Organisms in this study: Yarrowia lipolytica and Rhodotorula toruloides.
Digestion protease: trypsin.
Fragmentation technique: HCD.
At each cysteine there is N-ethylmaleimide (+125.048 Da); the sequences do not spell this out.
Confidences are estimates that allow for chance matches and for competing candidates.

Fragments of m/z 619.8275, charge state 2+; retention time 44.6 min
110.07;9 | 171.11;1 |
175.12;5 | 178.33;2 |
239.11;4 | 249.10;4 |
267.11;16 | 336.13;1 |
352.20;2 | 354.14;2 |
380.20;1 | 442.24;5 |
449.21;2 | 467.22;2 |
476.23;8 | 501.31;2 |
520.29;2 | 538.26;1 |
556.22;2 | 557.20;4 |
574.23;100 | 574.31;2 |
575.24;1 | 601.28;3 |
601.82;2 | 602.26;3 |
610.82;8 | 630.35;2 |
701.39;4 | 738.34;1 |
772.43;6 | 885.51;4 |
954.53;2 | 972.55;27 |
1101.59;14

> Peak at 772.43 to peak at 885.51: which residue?
Taking the difference yields 113.08, in agreement with leucine or isoleucine (L/I), residue mass 113.08.

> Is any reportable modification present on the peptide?
No modification to report.

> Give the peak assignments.
110.07 is immonium H, 175.12 is y1, 239.11 is a2, 249.10 is b2-H2O, 267.11 is b2, 336.13 is b3-H2O, 354.14 is b3, 449.21 is b4-H2O, 467.22 is b4, 501.31 is y5, 538.26 is b5, 610.82 is prec-H2O++, 630.35 is y6, 701.39 is y7, 738.34 is b7, 772.43 is y8, 885.51 is y9, 954.53 is y10-H2O, 972.55 is y10, 1101.59 is y11

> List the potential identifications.
HESLAAELAAAR
Confidence: very high, 99%
Also possible: none close

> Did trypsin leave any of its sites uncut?
Missed cleavages: none.

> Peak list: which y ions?
y1, y5, y6, y7, y8, y9, y10 and y11.